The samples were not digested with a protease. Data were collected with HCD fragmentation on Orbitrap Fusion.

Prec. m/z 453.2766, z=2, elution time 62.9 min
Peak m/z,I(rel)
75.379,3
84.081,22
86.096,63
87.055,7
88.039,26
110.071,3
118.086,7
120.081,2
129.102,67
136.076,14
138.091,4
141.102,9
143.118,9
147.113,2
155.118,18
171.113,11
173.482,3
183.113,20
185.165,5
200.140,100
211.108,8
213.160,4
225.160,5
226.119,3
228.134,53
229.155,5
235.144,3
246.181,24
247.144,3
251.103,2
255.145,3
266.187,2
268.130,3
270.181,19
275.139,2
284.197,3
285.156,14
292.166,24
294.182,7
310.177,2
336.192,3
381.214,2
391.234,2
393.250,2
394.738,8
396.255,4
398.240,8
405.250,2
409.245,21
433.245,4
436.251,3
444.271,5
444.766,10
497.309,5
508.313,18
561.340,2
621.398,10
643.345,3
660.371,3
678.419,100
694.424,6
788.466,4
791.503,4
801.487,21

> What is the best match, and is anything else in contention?
NLGLVYKV
Estimated confidence: confident, 99%

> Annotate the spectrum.
200.140 [a2+], 678.419 [y6+], 86.096 [imm(L/I)], 228.134 [b2+], 246.181 [y2+], 292.166 [internal YK], 84.081 [imm(K-NH3)], 409.245 [y3+], 270.181 [internal GLV], 508.313 [y4+], 136.076 [imm(Y)], 285.156 [b3+], 171.113 [internal LG], 444.766 [prec-NH3++], 621.398 [y5+], 143.118 [internal LG-CO], 394.738 [b7++], 398.240 [b4+], 211.108 [b2-NH3+], 87.055 [a1+], 118.086 [y1+], 185.165 [internal LV-CO], 497.309 [b5+], 444.271 [prec-H2O++], 229.155 [y2-NH3+], 788.466 [b7+], 433.245 [internal GLVY], 396.255 [y7++], 213.160 [internal LV], 791.503 [y7+], 643.345 [b6-NH3+], 660.371 [b6+], 284.197 [internal LGL], 268.130 [b3-NH3+], 391.234 [y3-H2O+], 381.214 [b4-NH3+]